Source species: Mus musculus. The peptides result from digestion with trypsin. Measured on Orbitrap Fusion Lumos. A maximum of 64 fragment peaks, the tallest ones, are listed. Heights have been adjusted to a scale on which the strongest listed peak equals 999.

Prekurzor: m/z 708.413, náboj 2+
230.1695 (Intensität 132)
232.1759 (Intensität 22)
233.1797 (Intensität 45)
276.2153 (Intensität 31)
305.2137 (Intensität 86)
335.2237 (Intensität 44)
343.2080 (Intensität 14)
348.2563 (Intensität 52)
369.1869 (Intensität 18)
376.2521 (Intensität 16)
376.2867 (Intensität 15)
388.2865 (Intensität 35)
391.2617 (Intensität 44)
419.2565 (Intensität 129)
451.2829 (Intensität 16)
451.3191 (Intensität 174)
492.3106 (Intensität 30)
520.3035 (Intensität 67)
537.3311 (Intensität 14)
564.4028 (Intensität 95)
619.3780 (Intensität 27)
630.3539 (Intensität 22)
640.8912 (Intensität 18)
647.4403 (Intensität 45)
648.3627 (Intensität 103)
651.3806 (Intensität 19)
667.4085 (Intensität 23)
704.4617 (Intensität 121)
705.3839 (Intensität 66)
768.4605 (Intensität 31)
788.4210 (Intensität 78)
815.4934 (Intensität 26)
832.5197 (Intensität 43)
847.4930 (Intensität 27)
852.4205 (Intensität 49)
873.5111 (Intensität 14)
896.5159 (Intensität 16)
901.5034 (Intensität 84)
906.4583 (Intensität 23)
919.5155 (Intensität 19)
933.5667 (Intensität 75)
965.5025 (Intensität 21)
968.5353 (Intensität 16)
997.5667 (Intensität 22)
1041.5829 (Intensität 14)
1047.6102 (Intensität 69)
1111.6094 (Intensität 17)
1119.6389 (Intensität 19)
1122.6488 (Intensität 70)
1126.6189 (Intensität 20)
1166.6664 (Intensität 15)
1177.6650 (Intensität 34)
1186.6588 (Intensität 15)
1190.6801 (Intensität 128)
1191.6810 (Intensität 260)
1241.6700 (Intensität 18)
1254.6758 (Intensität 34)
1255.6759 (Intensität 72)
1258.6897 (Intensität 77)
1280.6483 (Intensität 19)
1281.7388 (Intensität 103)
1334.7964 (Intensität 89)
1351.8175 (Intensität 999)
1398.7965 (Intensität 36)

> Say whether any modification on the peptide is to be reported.
Yes, this peptide has a TMTpro tag on the N-terminus, oxidation on M5 and a TMTpro tag on K7.

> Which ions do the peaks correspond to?
y1 451.3191; y2 564.4028; y4 768.4605; y5 896.5159; y6 997.5667; b1 419.2565; b2 520.3035; b3 648.3627; b4 705.3839; b5 852.4205; b6 965.5025; y3-CH4SO 647.4403; y4-CH4SO 704.4617; y5-CH4SO 832.5197; y6-CH4SO 933.5667; b3-H2O 630.3539; b5-CH4SO 788.4210; b6-CH4SO 901.5034; a1 391.2617; a2 492.3106; whole tag 305.2137

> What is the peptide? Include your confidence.
[+304.2071]-NTQGM[+15.9949]LK[+304.2071], near certain

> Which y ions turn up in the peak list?
y1, y2, y4, y5 and y6.

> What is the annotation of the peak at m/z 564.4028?
That's y2 at m/z 564.4028, in other words the last 2 residues (LK), charge 1+.

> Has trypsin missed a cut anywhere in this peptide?
No missed sites.

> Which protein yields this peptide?
Myosin-4 (Myh4, Q5SX39), residues 1649 to 1655.